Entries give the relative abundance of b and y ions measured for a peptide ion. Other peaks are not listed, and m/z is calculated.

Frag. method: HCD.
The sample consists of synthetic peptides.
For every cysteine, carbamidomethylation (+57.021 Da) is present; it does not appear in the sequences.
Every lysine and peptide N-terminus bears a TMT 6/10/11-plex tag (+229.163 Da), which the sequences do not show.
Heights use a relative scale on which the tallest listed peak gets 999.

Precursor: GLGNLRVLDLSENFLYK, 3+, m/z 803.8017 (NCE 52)
287.192 529 b1
376.276 579 y1
400.276 350 b2
420.766 240 b6++
457.297 350 b3
470.301 30 b7++
526.843 40 b8++
539.339 360 y2
571.340 999 b4
584.356 390 b9++
640.898 30 b10++
652.423 80 y3
684.424 330 b5
748.935 60 b12++
799.492 40 y4
805.957 50 b13++
840.525 50 b6
939.594 50 b7
1167.705 110 b9

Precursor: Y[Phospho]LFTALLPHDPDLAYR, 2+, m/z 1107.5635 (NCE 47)
175.119 549 y1
338.182 100 y2
409.219 100 y3
473.200 999 b1
522.303 939 y4
586.284 400 b2
637.330 40 y5
733.352 330 b3
734.383 829 y6
834.400 190 b4
905.437 200 b5
1018.521 90 b6
1083.522 40 y9
1131.605 20 b7

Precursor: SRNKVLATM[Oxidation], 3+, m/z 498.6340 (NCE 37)
166.053 999 y1
237.155 137 b2++
267.101 294 y2
294.177 98 b3++
317.202 59 b1
472.806 176 b4++
473.303 176 b2
522.340 529 b5++
578.882 823 b6++
614.401 881 b7++
664.924 372 b8++

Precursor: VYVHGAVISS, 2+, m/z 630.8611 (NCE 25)
193.082 10 y2
306.166 20 y3
393.229 60 b5++
405.234 10 y4
428.748 390 b6++
478.282 999 b7++
534.824 420 b8++
578.340 210 b9++
591.370 30 b3
728.429 50 b4
856.488 30 b6
955.556 20 b7

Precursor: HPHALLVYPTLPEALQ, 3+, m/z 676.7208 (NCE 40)
147.076 470 y1
260.160 130 y2
301.174 200 b3++
331.198 10 y3
336.693 599 b4++
367.229 240 b1
393.235 919 b5++
449.777 999 b6++
464.282 10 b2
499.311 490 b7++
557.293 40 y5
580.843 120 b8++
601.341 60 b3
672.378 70 b4
679.893 10 b10++
785.462 90 b5
898.546 110 b6
997.614 140 b7
1160.678 70 b8

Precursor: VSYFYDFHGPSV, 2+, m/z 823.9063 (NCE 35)
205.118 60 y2
302.171 160 y3
329.239 180 b1
359.193 120 y4
416.271 120 b2
496.251 170 y5
579.334 200 b3
643.320 60 y6
644.814 100 b8++
673.324 130 b9++
721.851 20 b10++
726.402 300 b4
758.347 10 y7
765.367 20 b11++
889.466 90 b5
1004.493 999 b6
1151.561 370 b7
1288.620 40 b8
1345.641 20 b9

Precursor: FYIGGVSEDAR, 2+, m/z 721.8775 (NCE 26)
175.119 100 y1
246.156 999 y2
361.183 50 y3
377.239 220 b1
540.302 140 b2
653.386 120 b3
710.407 40 b4
767.429 50 b5
790.369 140 y8
866.497 100 b6
903.453 80 y9
953.529 30 b7
1066.516 160 y10
1082.572 60 b8
1197.599 749 b9
1268.636 60 b10

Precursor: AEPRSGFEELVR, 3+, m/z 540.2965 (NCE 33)
175.119 320 y1
274.187 20 y2
301.207 90 b1
342.206 70 b4++
385.722 10 b5++
387.271 90 y3
396.716 20 y6++
414.232 10 b6++
430.250 979 b2
487.766 30 b7++
516.314 90 y4
552.288 70 b8++
595.320 999 y10++
616.809 200 b9++
645.357 60 y5
673.351 140 b10++
722.885 70 b11++
792.425 20 y6
849.446 30 y7
936.479 60 y8

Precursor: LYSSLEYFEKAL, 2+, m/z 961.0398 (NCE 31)
343.254 999 b1
506.318 529 b2
560.397 500 y3
593.350 320 b3
680.382 310 b4
689.440 280 y4
793.466 280 b5
836.508 290 y5
859.974 709 b10++
895.492 629 b11++
922.508 519 b6
999.571 400 y6
1085.572 230 b7
1128.614 210 y7
1232.640 130 b8
1241.698 120 y8
1328.730 140 y9
1361.683 170 b9
1415.762 220 y10
1578.825 260 y11

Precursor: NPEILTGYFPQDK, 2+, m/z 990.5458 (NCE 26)
344.213 809 b1
376.276 999 y1
491.303 100 y2
570.308 270 b3
683.393 420 b4
716.414 859 y4
796.477 390 b5
818.943 140 y12++
863.482 290 y5
897.524 270 b6
954.546 120 b7
1026.546 120 y6
1083.567 340 y7
1117.609 320 b8
1184.615 380 y8
1264.677 440 b9
1297.699 320 y9
1410.783 120 y10
1489.789 60 b11
1604.816 320 b12
1636.878 410 y12